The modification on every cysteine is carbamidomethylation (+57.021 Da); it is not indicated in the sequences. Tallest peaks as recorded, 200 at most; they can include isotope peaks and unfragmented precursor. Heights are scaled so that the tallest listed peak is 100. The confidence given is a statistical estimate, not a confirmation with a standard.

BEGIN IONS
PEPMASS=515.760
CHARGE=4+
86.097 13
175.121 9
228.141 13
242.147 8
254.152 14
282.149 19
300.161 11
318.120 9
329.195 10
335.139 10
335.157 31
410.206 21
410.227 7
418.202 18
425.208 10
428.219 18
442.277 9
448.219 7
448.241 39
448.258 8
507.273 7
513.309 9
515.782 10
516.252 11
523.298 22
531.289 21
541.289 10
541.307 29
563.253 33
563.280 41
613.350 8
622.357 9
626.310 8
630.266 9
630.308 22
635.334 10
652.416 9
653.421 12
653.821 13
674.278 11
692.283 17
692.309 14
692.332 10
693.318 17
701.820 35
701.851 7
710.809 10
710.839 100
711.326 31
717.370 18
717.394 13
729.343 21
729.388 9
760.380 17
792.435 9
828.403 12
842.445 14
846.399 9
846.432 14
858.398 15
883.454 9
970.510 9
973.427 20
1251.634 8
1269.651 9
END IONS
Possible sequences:
1) EAVQLVNTREEVEDLCR, secure, 99%
Molecular formula: C84H142N26O32S; Explained intensity: 43%; Source protein: Delta-1-pyrroline-5-carboxylate synthase (ALDH18A1, P54886); Location: 531-547; Species: Homo sapiens; Measured neutral mass: 2059.011 Da; Stretches of unproven order: E1-V3, T8-E11, E13-D14
Peak assignments: imm. L/I at 86.097 | y1 at 175.121 | b3-18 at 282.149 | b3 at 300.161 | y2 at 335.157 | b4-18 at 410.206 | b4 at 428.219 | y3 at 448.241 | a5 at 513.309 | int TREE at 516.252 | b5-18 at 523.298 | b5 at 541.307 | b6-18 at 622.357 | b11(2+) at 635.334 | y10(2+) at 653.821 | y5 at 692.309 | y11-18(2+) at 701.820 | y11(2+) at 710.839 | y12(2+) at 760.380 | b11-18 at 1251.634 | b11 at 1269.651

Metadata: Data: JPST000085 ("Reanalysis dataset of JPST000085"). Organism: Homo sapiens. The sample: strain: 585A1 induced pluripotent stem cell line; material: cells. Digestion of the proteins employed trypsin. MS used: TripleTOF 5600.